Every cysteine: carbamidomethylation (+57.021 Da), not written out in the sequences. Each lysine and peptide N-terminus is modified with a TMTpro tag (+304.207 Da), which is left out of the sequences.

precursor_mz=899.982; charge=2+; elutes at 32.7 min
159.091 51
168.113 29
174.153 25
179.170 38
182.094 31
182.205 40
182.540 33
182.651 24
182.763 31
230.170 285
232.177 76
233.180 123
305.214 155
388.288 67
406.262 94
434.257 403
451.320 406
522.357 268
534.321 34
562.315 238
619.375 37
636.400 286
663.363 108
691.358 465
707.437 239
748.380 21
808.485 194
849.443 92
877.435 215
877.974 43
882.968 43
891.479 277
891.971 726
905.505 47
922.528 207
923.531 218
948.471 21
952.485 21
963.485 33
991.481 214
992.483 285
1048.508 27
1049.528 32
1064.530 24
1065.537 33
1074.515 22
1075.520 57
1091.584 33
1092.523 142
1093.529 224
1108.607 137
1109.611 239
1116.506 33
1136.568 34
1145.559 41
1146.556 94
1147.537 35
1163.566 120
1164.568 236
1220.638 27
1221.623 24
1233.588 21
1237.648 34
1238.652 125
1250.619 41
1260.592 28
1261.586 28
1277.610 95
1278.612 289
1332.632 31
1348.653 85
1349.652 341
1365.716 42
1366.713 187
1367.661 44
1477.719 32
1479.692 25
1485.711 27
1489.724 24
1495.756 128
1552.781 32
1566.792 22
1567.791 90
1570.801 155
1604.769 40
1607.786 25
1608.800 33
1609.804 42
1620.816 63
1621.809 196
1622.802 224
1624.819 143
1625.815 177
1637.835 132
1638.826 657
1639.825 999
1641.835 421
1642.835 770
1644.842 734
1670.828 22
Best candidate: EQEWNTANAK
Confidence: 0.99
Lower-ranked matches: n/a
Modified residues: only the fixed ones
Elemental formula: C66[13C]14H125N17[15N]4O25
Theoretical neutral mass: 1797.9507 Da
Matched intensity: 33%
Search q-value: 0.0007
From protein: RAB7A-interacting MON1-CCZ1 complex subunit 1 (Rimoc1, Q8BR90)
Location: 274-283
Precursor neutral mass: 1797.949 Da
Order not shown by the fragments: none
Labelled peaks:
- imm W, 159.09
- cleaved tag, 305.21
- a1+, 406.26
- b1+, 434.26
- y1+, 451.32
- y2+, 522.36
- a2+, 534.32
- b2+, 562.32
- y3-NH3+, 619.38
- y3+, 636.40
- a3+, 663.36
- b3+, 691.36
- y4+, 707.44
- y5+, 808.49
- a4+, 849.44
- b4+, 877.44
- y6-NH3+, 905.51
- y6+, 922.53
- y6+ isotope, 923.53
- a5+, 963.49
- b5+, 991.48
- a6+, 1064.53
- b6-H2O+, 1074.52
- y7-NH3+, 1091.58
- b6+, 1092.52
- y7+, 1108.61
- b7-H2O+, 1145.56
- b7+, 1163.57
- y8+, 1237.65
- b8-NH3+, 1260.59
- b8-NH3+ isotope, 1261.59
- b8+, 1277.61
- b9+, 1348.65
- y9+, 1365.72

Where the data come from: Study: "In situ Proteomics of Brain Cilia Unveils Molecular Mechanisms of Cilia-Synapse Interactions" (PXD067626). Sample: Mus musculus. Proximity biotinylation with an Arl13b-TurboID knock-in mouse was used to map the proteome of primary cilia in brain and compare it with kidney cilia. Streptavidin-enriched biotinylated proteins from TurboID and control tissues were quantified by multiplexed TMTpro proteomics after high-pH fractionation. Conditions of this sample: extract: streptavidin-enriched biotinylated proteins; fraction: fraction 4. The protease here was trypsin. Note that fragmentation was by HCD.